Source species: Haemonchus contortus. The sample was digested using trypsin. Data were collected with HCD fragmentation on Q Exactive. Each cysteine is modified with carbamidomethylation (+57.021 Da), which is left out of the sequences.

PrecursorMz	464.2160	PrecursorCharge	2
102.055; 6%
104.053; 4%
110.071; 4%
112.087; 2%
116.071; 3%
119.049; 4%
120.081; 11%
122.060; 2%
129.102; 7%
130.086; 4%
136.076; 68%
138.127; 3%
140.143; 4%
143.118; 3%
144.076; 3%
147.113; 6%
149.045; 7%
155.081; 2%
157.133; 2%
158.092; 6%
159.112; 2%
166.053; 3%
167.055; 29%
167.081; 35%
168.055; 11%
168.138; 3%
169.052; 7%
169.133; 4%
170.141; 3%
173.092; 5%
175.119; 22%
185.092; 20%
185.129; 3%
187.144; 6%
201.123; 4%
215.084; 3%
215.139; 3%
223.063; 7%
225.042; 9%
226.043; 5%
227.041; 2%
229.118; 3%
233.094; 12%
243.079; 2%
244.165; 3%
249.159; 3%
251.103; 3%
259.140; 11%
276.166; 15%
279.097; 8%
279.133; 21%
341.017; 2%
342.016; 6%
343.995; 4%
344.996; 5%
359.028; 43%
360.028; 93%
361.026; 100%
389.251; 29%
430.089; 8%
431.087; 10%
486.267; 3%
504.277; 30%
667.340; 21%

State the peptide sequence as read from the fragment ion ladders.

The precursor ion at m/z 464.2160 carries charge 2+, so its neutral mass is 926.417 Da.

y-ion series, C-terminus onward, starting at 19.018 (water plus a proton):
y1 175.119: +156.101 = R
y2 276.166: +101.047 = T
y3 389.251: +113.085 = L/I
y4 504.277: +115.026 = D
y5 667.340: +163.063 = Y
MH+ - last y ion: 260.08 = a gap that may be E + M (this step gives no order)

That gives (260.08 Da)YDLTR; these steps do not settle the rest. Leu and Ile weigh the same, so both are written L.

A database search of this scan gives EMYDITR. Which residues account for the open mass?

260.08: EM, 260.083 by calculation
Total: 926.417 Da calculated, 926.417 Da from the precursor.

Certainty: 99%
Fragment matches:
102.055  a1
104.053  imm. M
112.087  imm. R-17
136.076  imm. Y
158.092  y1-17
175.119  y1
233.094  a2
243.079  b2-18
259.140  y2-17
276.166  y2
389.251  y3
486.267  y4-18
504.277  y4
667.340  y5